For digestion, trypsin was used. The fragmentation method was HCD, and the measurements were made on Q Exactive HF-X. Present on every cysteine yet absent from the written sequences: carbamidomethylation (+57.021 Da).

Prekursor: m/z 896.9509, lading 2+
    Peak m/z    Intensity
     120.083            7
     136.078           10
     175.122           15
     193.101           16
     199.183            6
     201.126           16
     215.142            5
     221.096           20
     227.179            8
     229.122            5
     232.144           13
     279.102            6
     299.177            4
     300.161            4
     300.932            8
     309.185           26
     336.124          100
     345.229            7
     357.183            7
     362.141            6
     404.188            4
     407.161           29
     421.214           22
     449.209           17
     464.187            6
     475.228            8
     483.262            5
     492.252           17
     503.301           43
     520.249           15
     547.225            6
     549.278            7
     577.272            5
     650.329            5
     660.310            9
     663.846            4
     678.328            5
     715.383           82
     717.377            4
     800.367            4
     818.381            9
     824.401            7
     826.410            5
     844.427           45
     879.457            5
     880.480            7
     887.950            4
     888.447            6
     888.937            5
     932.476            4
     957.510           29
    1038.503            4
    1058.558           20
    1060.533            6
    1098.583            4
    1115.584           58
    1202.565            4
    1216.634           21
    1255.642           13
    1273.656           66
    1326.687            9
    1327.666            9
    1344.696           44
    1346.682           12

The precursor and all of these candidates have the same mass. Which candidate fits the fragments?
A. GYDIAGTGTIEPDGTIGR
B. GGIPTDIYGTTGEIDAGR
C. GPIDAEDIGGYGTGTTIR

Candidate A. Looking at matched b and y ions, we get 17 for A, 2 for B and 1 for C.

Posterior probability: 99%
Annotated peaks: 175.122 (y1), 232.144 (y2), 345.229 (y3), 503.301 (y5), 715.383 (y7), 844.427 (y8), 957.510 (y9), 1058.558 (y10), 1115.584 (y11), 1216.634 (y12), 1273.656 (y13), 1344.696 (y14), 221.096 (b2), 336.124 (b3), 449.209 (b4), 520.249 (b5), 577.272 (b6), 826.410 (y8-H2O), 1255.642 (y13-H2O), 1326.687 (y14-H2O), 1327.666 (y14-NH3), 663.846 (y14-H2O^2+), 660.310 (b7-H2O), 818.381 (b9-H2O), 193.101 (a2), 421.214 (a4), 492.252 (a5), 549.278 (a6), 887.950 (precursor-H2O^2+), 888.447 (precursor-NH3^2+), 201.126 (int DI-CO), 215.142 (int TI), 229.122 (int DI), 279.102 (int YD), 300.161 (int DIA), 357.183 (int DIAG), 136.078 (immonium Y)